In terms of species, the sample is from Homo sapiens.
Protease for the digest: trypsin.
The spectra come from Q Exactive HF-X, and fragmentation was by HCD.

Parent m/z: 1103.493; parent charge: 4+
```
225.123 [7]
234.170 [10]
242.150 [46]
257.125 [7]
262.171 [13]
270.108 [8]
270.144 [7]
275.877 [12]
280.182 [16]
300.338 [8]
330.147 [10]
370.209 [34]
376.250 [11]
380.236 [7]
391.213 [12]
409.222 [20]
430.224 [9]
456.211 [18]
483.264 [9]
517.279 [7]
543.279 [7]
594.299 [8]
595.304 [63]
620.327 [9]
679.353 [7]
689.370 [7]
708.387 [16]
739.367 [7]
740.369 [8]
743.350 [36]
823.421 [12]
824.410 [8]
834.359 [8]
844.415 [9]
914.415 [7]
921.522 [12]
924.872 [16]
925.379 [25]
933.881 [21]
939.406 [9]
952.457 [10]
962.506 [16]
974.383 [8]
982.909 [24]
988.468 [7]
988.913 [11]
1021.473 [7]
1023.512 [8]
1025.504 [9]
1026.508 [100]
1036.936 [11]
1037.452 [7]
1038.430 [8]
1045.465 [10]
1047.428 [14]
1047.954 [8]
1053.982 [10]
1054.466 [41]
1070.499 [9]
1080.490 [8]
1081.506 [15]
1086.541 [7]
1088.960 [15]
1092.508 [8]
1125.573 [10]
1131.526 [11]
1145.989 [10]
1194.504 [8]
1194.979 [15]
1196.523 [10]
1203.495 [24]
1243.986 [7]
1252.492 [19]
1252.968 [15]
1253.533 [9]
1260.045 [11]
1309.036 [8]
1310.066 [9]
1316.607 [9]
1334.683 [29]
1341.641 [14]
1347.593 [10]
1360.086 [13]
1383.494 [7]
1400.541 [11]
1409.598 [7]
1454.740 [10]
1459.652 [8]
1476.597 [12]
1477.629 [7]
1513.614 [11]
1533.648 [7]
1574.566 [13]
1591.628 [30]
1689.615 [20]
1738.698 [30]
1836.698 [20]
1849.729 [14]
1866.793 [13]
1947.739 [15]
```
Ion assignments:
b_3-H2O	270.144
y_4	483.264
b_6-H2O	543.279
y_5	620.327
y_6-H2O	739.367
y_7	844.415
b_9	921.522
y_17²⁺	939.406
y_18²⁺	982.909
y_19-H2O²⁺	1038.430
y_19²⁺	1047.428
y_20-H3PO4²⁺	1088.960
y_10	1131.526
y_21-H3PO4²⁺	1145.989
y_21²⁺	1194.979
y_22-H3PO4²⁺	1203.495
y_22-NH3²⁺	1243.986
y_22²⁺	1252.492
y_23-H3PO4²⁺	1260.045
y_23²⁺	1309.036
b_13	1334.683
y_12	1347.593
y_25-H3PO4²⁺	1360.086
y_25-NH3²⁺	1400.541
y_14	1533.648
Proposed peptide: SSISSVLK(+4)DPDSNPYSLLDNT(ph)ESDQTADTDASESHHSTNR(+6) (about even, 45%); or SSISSVLK(+4)DPDSNPYSLLDNTES(ph)DQTADTDASESHHSTNR(+6) (about even, 40%)
Positional isomers that this scan does not fully resolve.